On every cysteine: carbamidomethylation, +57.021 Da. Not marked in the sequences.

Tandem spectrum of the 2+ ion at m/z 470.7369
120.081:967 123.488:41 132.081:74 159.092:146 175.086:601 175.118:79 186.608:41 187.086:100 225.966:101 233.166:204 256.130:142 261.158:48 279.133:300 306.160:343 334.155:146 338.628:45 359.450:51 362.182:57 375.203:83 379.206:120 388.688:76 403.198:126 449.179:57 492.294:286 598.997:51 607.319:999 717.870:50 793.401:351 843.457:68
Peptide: FWDLFGR [very high]
Modified residues: none; Theoretical neutral mass: 939.4603 Da; Error: -1.1 ppm; Share of listed intensity explained: 67%; Precursor neutral mass: 939.459 Da; Stretches of unproven order: F5-G6
Annotation:
* 607.319 = y5+
* 120.081 = immonium F
* 793.401 = y6+
* 306.160 = a2+
* 492.294 = y4+
* 233.166 = internal LF-CO
* 334.155 = b2+
* 159.092 = immonium W
* 379.206 = y3+
* 175.118 = y1+
* 388.688 = y6-NH3++
* 449.179 = b3+
* 362.182 = y3-NH3+
* 261.158 = internal LF

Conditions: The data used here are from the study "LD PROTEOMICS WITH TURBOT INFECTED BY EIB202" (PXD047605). Organism: Scophthalmus maximus. Experimental condition: material: liver lipid droplets; time: 48 hours post-injection; treatment: PBS injection (control). Proteins were subjected to digestion with trypsin. Peptides were fragmented with HCD and the spectra were recorded on Q Exactive HF.